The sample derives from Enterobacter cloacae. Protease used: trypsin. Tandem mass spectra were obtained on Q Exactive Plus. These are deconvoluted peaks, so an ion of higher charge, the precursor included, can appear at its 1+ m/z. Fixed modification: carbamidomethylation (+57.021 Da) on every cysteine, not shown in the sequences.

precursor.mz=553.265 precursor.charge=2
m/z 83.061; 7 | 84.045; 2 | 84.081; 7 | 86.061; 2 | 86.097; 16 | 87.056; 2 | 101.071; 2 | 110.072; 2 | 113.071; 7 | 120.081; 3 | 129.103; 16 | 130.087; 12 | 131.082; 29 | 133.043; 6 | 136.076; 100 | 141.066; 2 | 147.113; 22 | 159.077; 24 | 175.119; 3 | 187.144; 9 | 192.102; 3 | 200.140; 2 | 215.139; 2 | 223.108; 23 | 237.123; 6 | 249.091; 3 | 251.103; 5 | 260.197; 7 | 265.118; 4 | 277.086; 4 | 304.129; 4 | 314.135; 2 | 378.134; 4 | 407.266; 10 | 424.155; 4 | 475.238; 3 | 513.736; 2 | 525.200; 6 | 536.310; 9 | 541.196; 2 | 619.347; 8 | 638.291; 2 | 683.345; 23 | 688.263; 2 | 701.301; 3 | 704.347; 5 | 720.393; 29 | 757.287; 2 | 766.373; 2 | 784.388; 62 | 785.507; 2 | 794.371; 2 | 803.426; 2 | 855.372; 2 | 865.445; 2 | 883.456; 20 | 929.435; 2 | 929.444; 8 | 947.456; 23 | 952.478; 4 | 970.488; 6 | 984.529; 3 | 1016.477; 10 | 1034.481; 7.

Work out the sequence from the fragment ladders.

With a charge of 2+, the precursor at m/z 553.265 amounts to 1104.515 Da as a neutral molecule.

The y series is read from the C-terminus and starts from water plus a proton (19.018):
y1 147.113: +128.095 = K
y2 260.197: +113.084 = L/I
y3 407.266: +147.069 = F
y4 536.310: +129.044 = E
y5 683.345: +147.035 = M(+15.99)
y6 784.388: +101.043 = T
y7 947.456: +163.068 = Y
y8 1034.481: +87.025 = S
Remaining mass between the last y ion and MH+: 71.04 = A

The matching sequence is ASYTM(ox)EFLK, which has a calculated mass of 1104.516 Da. These steps cannot tell L from I.

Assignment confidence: 99%
What each peak is:
| m/z | ion |
|---|---|
| 84.045 | imm(E-H2O) |
| 84.081 | imm(K-NH3) |
| 86.097 | imm(L/I) |
| 120.081 | imm(F) |
| 129.103 | y1-H2O+ |
| 130.087 | y1-NH3+ |
| 131.082 | a2+ |
| 136.076 | imm(Y) |
| 141.066 | b2-H2O+ |
| 147.113 | y1+ |
| 159.077 | b2+ |
| 223.108 | SY-CO internal |
| 237.123 | YT-CO internal |
| 249.091 | TM(ox) internal |
| 251.103 | SY internal |
| 260.197 | y2+ |
| 265.118 | YT internal |
| 277.086 | M(ox)E internal |
| 304.129 | b3-H2O+ |
| 378.134 | TM(ox)E internal |
| 407.266 | y3+ |
| 424.155 | M(ox)EF internal |
| 525.200 | TM(ox)EF internal |
| 536.310 | y4+ |
| 541.196 | YTM(ox)E internal |
| 619.347 | y5-CH4SO+ |
| 683.345 | y5+ |
| 720.393 | y6-CH4SO+ |
| 784.388 | y6+ |
| 883.456 | y7-CH4SO+ |
| 929.444 | y7-H2O+ |
| 947.456 | y7+ |
| 970.488 | y8-CH4SO+ |
| 1016.477 | y8-H2O+ |
| 1034.481 | y8+ |